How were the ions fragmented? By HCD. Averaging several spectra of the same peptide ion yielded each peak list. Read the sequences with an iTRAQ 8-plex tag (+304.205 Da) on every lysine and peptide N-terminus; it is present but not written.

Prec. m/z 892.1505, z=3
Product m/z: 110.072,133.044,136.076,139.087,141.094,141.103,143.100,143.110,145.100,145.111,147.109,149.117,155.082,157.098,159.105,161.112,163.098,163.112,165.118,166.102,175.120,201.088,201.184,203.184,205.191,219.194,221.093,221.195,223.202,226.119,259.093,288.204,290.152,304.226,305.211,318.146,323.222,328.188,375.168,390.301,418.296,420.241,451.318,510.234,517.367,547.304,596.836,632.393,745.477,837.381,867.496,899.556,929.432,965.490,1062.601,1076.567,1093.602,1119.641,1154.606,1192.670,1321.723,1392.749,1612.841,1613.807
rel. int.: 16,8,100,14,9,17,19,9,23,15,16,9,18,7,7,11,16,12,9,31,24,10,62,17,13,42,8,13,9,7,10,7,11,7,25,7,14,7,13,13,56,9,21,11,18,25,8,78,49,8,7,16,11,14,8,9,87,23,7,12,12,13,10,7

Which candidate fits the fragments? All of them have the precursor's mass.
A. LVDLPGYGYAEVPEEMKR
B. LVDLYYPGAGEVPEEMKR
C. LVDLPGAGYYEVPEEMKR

A = LVDLPGYGYAEVPEEMKR. Matched b and y ion counts: 17 for A, 12 for B and 13 for C.

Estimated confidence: 0.99
Peak labels:
imm(Y)	136.08
int PG	155.08
y1	175.12
int AE	201.09
int GY	221.09
int EE	259.09
cleaved tag	305.21
int PGY	318.15
int VDL	328.19
int PGYG	375.17
a1	390.30
b1	418.30
b2	517.37
y6(2+)	547.30
y7(2+)	596.84
b3	632.39
b4	745.48
y4	867.50
b6	899.56
y14(2+)	965.49
b7	1062.60
y6-17	1076.57
y6	1093.60
b8	1119.64
y7	1192.67
y8	1321.72
y9	1392.75
y11	1612.84